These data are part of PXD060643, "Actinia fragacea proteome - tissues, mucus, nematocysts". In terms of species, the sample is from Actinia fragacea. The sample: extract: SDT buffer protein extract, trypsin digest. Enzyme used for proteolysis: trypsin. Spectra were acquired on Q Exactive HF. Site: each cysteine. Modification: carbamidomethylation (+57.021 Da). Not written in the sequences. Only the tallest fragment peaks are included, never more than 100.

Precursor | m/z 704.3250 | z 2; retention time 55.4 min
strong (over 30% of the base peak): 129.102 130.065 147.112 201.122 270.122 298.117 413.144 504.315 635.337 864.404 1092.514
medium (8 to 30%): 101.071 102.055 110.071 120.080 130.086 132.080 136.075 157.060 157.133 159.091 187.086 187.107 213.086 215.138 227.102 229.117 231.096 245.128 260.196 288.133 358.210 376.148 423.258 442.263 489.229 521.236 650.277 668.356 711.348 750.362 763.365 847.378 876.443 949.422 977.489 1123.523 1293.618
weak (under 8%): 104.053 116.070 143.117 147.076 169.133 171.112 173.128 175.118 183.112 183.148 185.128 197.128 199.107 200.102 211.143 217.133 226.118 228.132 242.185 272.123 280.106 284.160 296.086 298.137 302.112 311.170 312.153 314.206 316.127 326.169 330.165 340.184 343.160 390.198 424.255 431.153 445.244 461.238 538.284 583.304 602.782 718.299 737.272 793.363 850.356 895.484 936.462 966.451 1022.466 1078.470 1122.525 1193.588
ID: EWDLNDPDYLK (secure, 99%)
Chemical formula: C64H90N14O22; Matched intensity: 42%; Cleavages seen: 9 of 10; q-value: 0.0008; Protein match: RIB43A-like with coiled-coils protein 2 (LOC116306652, A0A6P8IYK8); Order taken from the database: E1-W2
Ion assignments:
  147.11 y1
  260.20 y2
  423.26 y3
  538.28 y4
  635.34 y5
  750.36 y6
  864.40 y7
  977.49 y8
  1092.51 y9
  316.13 b2
  431.15 b3
  129.10 y1-18
  130.09 y1-17
  242.19 y2-18
  847.38 y7-17
  298.12 b2-18
  413.14 b3-18
  102.06 a1
  288.13 a2
  343.16 internal-DLN
  376.15 internal-PDY
  489.23 internal-PDYL
  136.08 Imm-Y
  159.09 Imm-W